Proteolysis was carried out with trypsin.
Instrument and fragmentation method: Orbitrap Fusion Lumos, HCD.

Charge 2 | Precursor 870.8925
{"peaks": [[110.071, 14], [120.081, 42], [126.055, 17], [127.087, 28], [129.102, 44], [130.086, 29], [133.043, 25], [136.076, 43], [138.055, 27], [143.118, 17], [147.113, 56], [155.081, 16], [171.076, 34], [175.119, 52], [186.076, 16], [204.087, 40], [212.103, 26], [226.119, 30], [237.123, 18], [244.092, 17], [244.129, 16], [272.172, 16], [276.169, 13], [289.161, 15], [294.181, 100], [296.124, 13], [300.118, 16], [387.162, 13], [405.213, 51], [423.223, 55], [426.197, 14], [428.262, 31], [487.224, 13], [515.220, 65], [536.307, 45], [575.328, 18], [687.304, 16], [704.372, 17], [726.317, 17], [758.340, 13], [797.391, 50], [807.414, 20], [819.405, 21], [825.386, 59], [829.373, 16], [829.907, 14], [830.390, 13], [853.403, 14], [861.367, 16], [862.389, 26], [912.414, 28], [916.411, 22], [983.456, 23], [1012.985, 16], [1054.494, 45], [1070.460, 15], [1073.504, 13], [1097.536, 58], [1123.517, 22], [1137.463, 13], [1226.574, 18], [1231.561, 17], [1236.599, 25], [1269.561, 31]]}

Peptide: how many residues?
The peptide has 15 residues.

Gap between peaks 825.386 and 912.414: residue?
Observed difference: 87.028. Matching residue: serine (S). Residue mass: 87.032.

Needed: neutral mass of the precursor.
Take the m/z, subtract 1.00728, multiply what remains by 2, and you get 1739.770 Da.

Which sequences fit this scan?
- DRDQPNVSAAC[Trioxidation]LEFK | 90%

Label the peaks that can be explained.
147.11  y1
294.18  y2
423.22  y3
536.31  y4
687.30  y5
758.34  y6
829.37  y7
916.41  y8
1226.57  y11
387.16  b3
515.22  b4
726.32  b6
825.39  b7
912.41  b8
983.46  b9
1054.49  b10
129.10  y1-18
130.09  y1-17
276.17  y2-18
405.21  y3-18
487.22  a4
797.39  a7
862.39  parent-17^2+
212.10  internal PN
226.12  internal QP
244.09  internal DQ
120.08  F immonium

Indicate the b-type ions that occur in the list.
b3, b4, b6, b7, b8, b9 and b10.

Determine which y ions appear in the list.
y1, y2, y3, y4, y5, y6, y7, y8 and y11.

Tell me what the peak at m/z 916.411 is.
Identity of m/z 916.411: y8 - the last 8 residues (SAACLEFK), charge 1+.

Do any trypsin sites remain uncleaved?
After R2; 1 in total.